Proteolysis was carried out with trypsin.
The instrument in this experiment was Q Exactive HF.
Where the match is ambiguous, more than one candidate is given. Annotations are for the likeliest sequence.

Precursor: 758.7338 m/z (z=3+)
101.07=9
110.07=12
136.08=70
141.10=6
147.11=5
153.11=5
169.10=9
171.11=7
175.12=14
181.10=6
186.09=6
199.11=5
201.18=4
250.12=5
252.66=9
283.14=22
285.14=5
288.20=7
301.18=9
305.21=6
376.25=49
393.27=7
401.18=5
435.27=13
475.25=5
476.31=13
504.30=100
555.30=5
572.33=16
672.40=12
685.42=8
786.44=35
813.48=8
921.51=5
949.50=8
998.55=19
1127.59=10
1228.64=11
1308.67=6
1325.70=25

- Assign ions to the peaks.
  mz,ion
175.12,y1 +R
288.20,y2 +I
435.27,y3 +F
572.33,y4 +H
685.42,y5 +L
813.48,y6 +Q
998.55,y8 +GQ
1127.59,y9 +E
1228.64,y10 +T
1325.70,y11 +P
376.25,b1 +(+304.21)-A
504.30,b2 +Q
672.40,b4 +PA
786.44,b5 +N
949.50,b6 +Y
555.30,y4-NH3
1308.67,y11-NH3
476.31,a2
921.51,a6
169.10,int. PA
171.11,int. PT-CO
181.10,int. PT-H2O
186.09,int. AN
199.11,int. PT
283.14,int. PAN
285.14,int. HF
101.07,Imm-Q
110.07,Imm-H
136.08,Imm-Y

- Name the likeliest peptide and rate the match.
  (+304.21)-AQPANYPTEGQQLHFIR [secure, 99%]

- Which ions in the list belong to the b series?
  b1, b2, b4, b5 and b6.